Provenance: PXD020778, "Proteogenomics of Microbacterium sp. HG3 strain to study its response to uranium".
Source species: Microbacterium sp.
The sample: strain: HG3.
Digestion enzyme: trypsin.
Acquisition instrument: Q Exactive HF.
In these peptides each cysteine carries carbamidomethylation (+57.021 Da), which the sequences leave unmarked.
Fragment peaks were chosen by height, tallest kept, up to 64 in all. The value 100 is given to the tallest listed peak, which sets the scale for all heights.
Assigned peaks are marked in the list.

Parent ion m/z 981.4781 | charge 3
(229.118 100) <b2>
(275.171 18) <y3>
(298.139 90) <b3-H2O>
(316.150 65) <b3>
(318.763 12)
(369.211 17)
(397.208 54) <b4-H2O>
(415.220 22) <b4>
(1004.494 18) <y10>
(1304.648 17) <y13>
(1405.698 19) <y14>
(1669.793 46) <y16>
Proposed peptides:
1. VESVVDNGSSVTVTYTGKDGQQSSIEAGK (prob. 90%)
Modifications: none
Theoretical neutral mass: 2941.4153 Da
Explained intensity: 94%
Cleavages seen: 8 of 28
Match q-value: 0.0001
Precursor neutral mass: 2941.412 Da